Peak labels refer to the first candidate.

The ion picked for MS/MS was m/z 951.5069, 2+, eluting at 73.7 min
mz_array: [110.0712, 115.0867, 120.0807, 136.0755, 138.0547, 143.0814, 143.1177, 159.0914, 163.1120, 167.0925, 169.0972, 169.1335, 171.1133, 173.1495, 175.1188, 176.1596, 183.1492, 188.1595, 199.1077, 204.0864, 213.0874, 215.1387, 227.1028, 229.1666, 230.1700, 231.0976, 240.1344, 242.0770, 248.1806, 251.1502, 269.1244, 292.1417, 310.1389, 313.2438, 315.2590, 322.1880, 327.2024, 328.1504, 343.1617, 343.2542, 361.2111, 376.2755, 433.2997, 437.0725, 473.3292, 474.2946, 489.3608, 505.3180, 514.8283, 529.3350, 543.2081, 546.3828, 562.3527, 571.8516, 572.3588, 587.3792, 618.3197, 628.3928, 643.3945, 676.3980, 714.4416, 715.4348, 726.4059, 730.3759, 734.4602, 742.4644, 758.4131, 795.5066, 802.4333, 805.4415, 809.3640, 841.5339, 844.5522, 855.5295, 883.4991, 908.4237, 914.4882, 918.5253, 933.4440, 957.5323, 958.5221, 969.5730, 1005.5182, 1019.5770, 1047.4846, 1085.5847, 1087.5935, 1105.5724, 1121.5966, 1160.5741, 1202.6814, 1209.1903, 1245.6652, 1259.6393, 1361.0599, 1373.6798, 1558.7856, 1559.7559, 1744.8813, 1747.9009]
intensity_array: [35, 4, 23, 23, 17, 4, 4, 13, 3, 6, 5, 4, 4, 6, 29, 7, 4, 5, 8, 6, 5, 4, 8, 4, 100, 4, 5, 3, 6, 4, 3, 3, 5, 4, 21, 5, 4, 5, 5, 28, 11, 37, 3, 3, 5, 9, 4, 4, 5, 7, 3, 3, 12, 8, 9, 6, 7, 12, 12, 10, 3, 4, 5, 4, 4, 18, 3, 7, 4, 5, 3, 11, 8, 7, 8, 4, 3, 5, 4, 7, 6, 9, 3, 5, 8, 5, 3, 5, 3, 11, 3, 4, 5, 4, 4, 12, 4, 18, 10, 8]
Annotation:
175.1188 → y1 +R
618.3197 → y5
933.4440 → y7 +WE
1047.4846 → y8 +N
1160.5741 → y9 +I
1259.6393 → y10 +V
1373.6798 → y11 +N
1559.7559 → y12 +W
343.2542 → b1 +(tmt)-I
529.3350 → b2 +W
855.5295 → b5 +NVI
969.5730 → b6 +N
315.2590 → a1
327.2024 → internal NVI
343.1617 → internal ENV
159.0914 → Imm-W
230.1700 → intact tag
Plausible peptides:
1. (tmt)-IWNVINWENVTER | very high
Formula: C84[13C]4H133N22[15N]O24; Intensity explained: 34%; Bond coverage: 8 of 12; Source protein: Superoxide dismutase [Mn], mitochondrial (Sod2, P09671); Protein positions: 204-216; Species: Mus musculus; Cleavage: one end was not made by the enzyme; Residues whose order the peaks leave open: W7-E8, N9-E12

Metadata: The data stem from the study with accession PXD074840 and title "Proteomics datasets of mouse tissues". The specimen is from Mus musculus. Cleaved with trypsin. MS instrument: Orbitrap Exploris 240 | fragmentation: HCD.